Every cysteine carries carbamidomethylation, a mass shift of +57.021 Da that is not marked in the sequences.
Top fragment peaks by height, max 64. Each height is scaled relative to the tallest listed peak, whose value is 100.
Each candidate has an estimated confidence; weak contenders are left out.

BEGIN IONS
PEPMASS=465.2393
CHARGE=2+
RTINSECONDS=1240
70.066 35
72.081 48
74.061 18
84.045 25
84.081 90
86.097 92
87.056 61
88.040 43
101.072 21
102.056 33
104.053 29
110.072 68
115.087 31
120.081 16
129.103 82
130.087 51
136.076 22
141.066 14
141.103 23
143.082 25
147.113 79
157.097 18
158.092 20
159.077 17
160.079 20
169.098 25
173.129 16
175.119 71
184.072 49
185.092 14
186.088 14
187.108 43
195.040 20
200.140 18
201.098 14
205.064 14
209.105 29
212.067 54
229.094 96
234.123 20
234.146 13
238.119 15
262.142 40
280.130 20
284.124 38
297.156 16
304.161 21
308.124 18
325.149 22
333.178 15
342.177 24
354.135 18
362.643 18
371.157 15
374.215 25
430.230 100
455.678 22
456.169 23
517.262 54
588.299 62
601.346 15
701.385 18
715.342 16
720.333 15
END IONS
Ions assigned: 147.113 y1+ | 262.142 y2+ | 333.178 y3+ | 430.230 y4+ | 517.262 y5+ | 588.299 y6+ | 701.385 y7+ | 229.094 b2+ | 342.177 b3+ | 129.103 y1-H2O+ | 130.087 y1-NH3+ | 212.067 b2-NH3+ | 325.149 b3-NH3+ | 87.056 a1+ | 201.098 a2+ | 284.124 int PAD | 371.157 int SPAD | 70.066 Imm-P | 84.081 Imm-K-NH3 | 86.097 Imm-L/I | 88.040 Imm-D
Interpretation: NNLASPADK
Assignment confidence: 0.99
Formula: C38H64N12O15 | Calculated mass: 928.4614 Da | Precursor mass error: +2.8 ppm | Matched intensity: 51% | Bond coverage: 7 of 8 | Source protein: Neprilysin (nep-22, Q22763) | Location: 155-163 | Protein's organism: Caenorhabditis elegans | Neutral mass: 928.464 Da

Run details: The study's record names Caenorhabditis elegans and Homo sapiens. Proteolysis: trypsin. Instrument: Q Exactive HF; fragmentation: HCD.